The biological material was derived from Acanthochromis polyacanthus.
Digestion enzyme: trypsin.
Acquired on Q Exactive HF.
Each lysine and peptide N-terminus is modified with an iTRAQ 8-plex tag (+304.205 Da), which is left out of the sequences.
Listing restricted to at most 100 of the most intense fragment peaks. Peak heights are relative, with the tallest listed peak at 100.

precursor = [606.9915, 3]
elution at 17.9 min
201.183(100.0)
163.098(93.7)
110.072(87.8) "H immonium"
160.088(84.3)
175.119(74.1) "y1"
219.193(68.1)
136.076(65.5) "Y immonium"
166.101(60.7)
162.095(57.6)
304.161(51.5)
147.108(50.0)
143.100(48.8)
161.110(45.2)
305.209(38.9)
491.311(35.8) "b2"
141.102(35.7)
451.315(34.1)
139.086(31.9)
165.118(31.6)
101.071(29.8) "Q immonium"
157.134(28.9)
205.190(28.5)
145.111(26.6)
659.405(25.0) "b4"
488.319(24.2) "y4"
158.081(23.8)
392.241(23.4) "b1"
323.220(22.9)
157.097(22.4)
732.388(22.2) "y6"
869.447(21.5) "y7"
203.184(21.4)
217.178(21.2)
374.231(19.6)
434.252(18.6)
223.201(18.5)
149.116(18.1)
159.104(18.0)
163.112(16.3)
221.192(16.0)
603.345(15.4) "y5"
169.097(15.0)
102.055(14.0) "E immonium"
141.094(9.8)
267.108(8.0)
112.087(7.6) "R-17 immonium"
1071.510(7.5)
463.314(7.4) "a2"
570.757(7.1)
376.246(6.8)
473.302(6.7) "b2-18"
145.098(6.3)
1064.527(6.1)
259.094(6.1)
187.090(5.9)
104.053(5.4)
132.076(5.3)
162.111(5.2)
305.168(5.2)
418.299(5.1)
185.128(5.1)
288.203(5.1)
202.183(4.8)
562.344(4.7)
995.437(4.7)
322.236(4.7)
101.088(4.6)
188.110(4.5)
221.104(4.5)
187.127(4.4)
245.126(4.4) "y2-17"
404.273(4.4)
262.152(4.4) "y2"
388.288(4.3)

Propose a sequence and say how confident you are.
#1 SVPAYQHEDIISR | high